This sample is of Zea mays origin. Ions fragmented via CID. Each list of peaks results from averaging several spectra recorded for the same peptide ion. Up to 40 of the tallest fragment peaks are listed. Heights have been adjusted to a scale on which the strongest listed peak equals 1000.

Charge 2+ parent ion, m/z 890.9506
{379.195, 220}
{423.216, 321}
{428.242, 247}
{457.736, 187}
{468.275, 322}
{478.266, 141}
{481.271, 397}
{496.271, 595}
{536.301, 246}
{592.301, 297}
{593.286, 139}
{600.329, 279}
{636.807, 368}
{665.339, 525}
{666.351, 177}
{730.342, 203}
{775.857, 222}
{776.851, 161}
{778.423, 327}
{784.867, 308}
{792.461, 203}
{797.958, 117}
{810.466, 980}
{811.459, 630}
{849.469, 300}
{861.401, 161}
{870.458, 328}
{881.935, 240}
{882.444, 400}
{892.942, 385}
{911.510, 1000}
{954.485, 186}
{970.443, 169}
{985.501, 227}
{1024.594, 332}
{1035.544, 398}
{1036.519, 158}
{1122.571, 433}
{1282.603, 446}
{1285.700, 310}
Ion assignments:
423.22 y3 +FEK
536.30 y4 +I
665.34 y5 +E
778.42 y6 +L
849.47 y7 +A
1035.54 y8 +W
1122.57 y9 +S
1282.60 y10 +C(cam)
784.87 y13++ +NTA
428.24 b4
775.86 y13-H2O++
481.27 b5-H2O
881.94 p-H2O++
882.44 p-NH3++
666.35 y5 13C
Best hit: LVNTAC(cam)SWALEIFEK [near certain, 99%]
Modified residues: carbamidomethylation on C6
Chemical formula: C81H125N19O24S
Monoisotopic mass: 1779.8866 Da
Intensity explained: 38%
Cleavages seen: 10 of 14